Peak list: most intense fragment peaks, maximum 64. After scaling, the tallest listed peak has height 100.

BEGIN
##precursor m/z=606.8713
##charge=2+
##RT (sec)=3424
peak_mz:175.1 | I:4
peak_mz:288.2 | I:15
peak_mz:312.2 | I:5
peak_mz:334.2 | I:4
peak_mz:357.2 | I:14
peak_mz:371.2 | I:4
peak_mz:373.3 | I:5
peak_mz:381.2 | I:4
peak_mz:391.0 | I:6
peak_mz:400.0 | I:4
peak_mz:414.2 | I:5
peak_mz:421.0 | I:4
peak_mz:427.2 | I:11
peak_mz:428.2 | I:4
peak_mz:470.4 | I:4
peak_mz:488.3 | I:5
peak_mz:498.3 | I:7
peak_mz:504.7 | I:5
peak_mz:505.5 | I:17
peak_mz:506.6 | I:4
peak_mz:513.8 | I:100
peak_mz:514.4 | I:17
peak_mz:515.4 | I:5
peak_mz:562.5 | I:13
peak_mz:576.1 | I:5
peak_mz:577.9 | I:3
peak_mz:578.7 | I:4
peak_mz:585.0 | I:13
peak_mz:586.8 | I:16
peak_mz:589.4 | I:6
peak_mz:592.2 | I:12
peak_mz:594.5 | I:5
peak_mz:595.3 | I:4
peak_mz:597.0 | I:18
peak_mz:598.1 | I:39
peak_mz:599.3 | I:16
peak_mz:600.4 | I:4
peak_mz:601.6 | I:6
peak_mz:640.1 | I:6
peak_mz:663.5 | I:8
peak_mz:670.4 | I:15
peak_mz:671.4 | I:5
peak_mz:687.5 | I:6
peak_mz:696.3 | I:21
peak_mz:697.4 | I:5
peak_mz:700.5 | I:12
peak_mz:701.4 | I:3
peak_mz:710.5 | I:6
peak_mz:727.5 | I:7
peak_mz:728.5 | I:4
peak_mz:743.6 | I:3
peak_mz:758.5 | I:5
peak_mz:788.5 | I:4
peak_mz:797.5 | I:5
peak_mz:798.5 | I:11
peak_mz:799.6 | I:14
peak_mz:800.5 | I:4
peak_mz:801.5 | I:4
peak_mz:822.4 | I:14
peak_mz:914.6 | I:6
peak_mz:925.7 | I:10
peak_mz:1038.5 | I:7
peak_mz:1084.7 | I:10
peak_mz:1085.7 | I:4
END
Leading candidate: KGIDVVLAELR (0.99)
Modifications: none; Formula: C54H97N15O16; Intensity explained: 30%; Bond coverage: 9 of 10; Source protein: Large ribosomal subunit protein bL28 (rpmB, A0A1E7YM95); Location: 62-72; Neutral mass: 1211.728 Da
Fragment annotation: y1 (175.1), y2 (288.2), b4 (414.2), y4 (488.3), y9-H2O++ (505.5), y9++ (514.4), b6-H2O (594.5), precursor-H2O++ (598.1), y5 (601.6), y6 (700.5), y6 isotope (701.4), y7 (799.6), y7 isotope (800.5), y8 (914.6), b9 (925.7), b10 (1038.5), y10 (1084.7), y10 isotope (1085.7)

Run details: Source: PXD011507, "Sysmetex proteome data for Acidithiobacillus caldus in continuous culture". Derived from Acidithiobacillus caldus. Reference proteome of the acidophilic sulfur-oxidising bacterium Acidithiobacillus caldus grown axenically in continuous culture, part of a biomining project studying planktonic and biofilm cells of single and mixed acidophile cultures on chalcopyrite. Recorded for this sample: strain: DSM 8584; genome: GCF_000175575.2; setting: axenic continuous culture, 38 °C; medium: Mackintosh basal salt medium with 5 mM potassium tetrathionate, pH 2.0. The digesting enzyme was trypsin. Peptides were fragmented with CID and the spectra were recorded on LTQ Orbitrap Elite. The fragment scans are low resolution (about ±0.5 m/z).